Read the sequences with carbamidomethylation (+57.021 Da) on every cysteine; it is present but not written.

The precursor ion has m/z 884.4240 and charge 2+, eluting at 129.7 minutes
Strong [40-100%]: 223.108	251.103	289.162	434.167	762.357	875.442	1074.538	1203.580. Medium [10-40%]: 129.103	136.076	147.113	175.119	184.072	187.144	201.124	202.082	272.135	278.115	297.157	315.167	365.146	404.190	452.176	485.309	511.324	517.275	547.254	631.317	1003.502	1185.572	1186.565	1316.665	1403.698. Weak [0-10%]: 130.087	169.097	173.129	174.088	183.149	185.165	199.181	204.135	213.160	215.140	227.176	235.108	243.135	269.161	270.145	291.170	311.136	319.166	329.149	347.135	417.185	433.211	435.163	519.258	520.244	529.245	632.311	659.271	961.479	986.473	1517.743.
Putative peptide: SYNSIEAQLMNIDNR
Probability correct: 99%
Mods: none | Calculated monoisotopic mass: 1766.8257 Da | Mass error: +4.4 ppm | Bond coverage: 13 of 14 | Organism: Caenorhabditis elegans
Labelled peaks: y1 at 175.119, y2 at 289.162, y3 at 404.190, y4 at 517.275, y5 at 631.317, y6 at 762.357, y7 at 875.442, y8 at 1003.502, y9 at 1074.538, y10 at 1203.580, y11 at 1316.665, y12 at 1403.698, y13 at 1517.743, b2 at 251.103, b3 at 365.146, b4 at 452.176, y2-NH3 at 272.135, y8-NH3 at 986.473, y10-H2O at 1185.572, b3-H2O at 347.135, b4-H2O at 434.167, b5-H2O at 547.254, a2 at 223.108, int SI-CO at 173.129, int NS-CO at 174.088, int NS-H2O at 184.072, int SI at 201.124, int NS at 202.082, int IE-CO at 215.140, int IE at 243.135, int YN at 278.115, int NSI-H2O at 297.157, int NSI at 315.167, immonium Y at 136.076, y10-H2O isotope at 1186.565

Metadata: The study covers Caenorhabditis elegans and Homo sapiens. Worm lysates were used for GFP-Trap or UV-crosslinked biotinylated-probe mRNA pull-down. Bound proteins were digested on-bead with the iST kit (trypsin) and measured label-free on a Q Exactive HF. Peptides were generated by digestion with trypsin. How were the spectra acquired? On Q Exactive HF, using HCD.